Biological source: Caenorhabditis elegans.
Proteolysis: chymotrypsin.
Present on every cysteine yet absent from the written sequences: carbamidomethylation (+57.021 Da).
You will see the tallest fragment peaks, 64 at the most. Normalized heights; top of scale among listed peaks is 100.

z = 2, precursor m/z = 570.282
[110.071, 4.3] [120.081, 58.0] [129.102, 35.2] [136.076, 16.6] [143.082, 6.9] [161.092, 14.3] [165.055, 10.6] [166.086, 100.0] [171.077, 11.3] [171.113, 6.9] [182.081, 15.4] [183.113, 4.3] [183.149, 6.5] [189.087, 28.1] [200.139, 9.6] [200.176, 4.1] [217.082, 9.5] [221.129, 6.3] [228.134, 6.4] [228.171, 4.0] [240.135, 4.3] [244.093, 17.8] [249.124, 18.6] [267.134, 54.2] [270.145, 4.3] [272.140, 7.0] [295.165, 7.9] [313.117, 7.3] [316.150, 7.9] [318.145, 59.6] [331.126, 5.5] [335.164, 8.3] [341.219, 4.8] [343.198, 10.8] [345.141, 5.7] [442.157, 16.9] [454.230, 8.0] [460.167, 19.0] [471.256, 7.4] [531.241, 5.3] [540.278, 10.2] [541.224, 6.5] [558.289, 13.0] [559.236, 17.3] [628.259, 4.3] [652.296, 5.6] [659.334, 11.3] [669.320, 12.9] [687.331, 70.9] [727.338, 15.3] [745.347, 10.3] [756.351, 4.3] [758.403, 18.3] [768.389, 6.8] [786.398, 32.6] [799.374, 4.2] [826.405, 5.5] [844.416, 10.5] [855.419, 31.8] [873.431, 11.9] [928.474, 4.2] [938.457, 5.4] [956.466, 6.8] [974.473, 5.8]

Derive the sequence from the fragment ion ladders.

Precursor neutral mass is 1138.549 Da (m/z 570.282, charge state 2+).

b ladder, starting at 1.007 for a proton, read from the N-terminus:
b2 228.171: +227.164 = a gap (could be K + V, in either order)
b3 343.198: +115.027 = D
b4 471.256: +128.058 = Q
b5 558.289: +87.033 = S
b6 687.331: +129.042 = E
b7 786.398: +99.067 = V
b8 873.431: +87.033 = S
b9 974.473: +101.042 = T
Remaining mass between the last b ion and MH+ - H2O: 147.07 = F

Together the steps give [227.164]DQSEVSTF, with each open stretch written as its mass.

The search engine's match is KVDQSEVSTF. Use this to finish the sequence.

The gap of 227.164 is KV, calculated 227.163.
The whole peptide comes to 1138.551 Da, against 1138.549 measured.

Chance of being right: 99%
Peak identities: y1 (166.086), y2 (267.134), b2 (228.171), b3 (343.198), b4 (471.256), b5 (558.289), b6 (687.331), b7 (786.398), b8 (873.431), b9 (974.473), y2-H2O (249.124), b4-NH3 (454.230), b5-H2O (540.278), b6-H2O 2+ (335.164), b7-H2O (768.389), b8-H2O (855.419), b9-H2O (956.466), a2 (200.176), a6 (659.334), a7 (758.403), ST-CO internal (161.092), ST-H2O internal (171.077), ST internal (189.087), SE internal (217.082), DQ internal (244.093), DQS-H2O internal (313.117), SEV internal (316.150), DQS internal (331.126), QSE internal (345.141), DQSE internal (460.167), immonium F (120.081)